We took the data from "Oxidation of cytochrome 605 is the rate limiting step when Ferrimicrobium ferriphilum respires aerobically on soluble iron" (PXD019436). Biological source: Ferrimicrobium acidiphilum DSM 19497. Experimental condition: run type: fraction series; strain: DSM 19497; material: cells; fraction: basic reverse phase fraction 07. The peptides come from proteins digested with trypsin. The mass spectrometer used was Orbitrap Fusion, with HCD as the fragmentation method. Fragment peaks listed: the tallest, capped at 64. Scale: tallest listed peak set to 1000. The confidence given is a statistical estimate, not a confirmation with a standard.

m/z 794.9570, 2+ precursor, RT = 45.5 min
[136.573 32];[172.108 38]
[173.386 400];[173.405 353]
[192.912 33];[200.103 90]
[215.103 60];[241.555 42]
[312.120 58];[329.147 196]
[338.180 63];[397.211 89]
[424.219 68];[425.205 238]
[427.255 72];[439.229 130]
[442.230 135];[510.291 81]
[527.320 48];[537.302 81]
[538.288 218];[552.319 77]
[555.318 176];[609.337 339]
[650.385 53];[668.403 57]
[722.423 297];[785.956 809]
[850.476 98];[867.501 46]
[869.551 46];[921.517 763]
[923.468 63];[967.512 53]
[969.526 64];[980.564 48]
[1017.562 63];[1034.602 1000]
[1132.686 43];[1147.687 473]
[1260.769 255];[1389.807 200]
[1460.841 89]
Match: QAELLLQALGLTYR (prob. 0.99)
Precursor mass error: +0.6 ppm | Intensity explained: 83% | From protein: Serine--tRNA ligase (serS, A0A0D8FR43) | Location: 317-330 | Species: Ferrimicrobium acidiphilum | Measured neutral mass: 1587.899 Da
Peaks accounted for: 172.108 a(2), 200.103 b(2), 312.120 b(3)-NH3, 329.147 b(3), 338.180 y(2), 424.219 b(4)-H2O, 425.205 b(4)-NH3, 427.255 int(AELL), 439.229 y(3), 442.230 b(4), 527.320 a(5), 537.302 b(5)-H2O, 538.288 b(5)-NH3, 552.319 y(4), 555.318 b(5), 609.337 y(5), 650.385 b(6)-H2O, 668.403 b(6), 722.423 y(6), 785.956 prec-H2O^2, 850.476 b(8)-NH3, 867.501 b(8), 921.517 y(8), 980.564 b(9), 1017.562 y(9)-NH3, 1034.602 y(9), 1132.686 b(11)-H2O, 1147.687 y(10), 1260.769 y(11), 1389.807 y(12), 1460.841 y(13)